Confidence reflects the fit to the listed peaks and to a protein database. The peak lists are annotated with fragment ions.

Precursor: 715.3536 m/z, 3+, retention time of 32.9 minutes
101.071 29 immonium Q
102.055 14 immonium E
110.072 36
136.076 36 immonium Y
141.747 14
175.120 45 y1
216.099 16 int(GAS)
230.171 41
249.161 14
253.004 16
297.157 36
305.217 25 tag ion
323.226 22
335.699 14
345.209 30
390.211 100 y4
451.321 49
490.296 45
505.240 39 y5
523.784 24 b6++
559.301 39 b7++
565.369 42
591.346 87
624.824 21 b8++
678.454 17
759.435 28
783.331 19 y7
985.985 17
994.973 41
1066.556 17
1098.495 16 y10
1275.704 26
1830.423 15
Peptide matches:
1. (tmtpro)-NRDEVQAMIYDDGASR	fairly high
Modified residues: a TMTpro tag on the N-terminus
Elemental formula: C82[13C]7H143N25[15N]2O32S
Share of listed intensity explained: 41%
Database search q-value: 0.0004
Species: Mus musculus
Precursor neutral mass: 2143.039 Da
Stretches of unproven order: N1-Q6, Y10-D11, G13-S15

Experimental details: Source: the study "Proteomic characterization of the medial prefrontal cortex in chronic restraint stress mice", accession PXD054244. This sample is of Mus musculus origin. Conditions of this sample: material: medial prefrontal cortex. Digest: trypsin. Measurements were performed with Orbitrap Fusion Lumos as the instrument.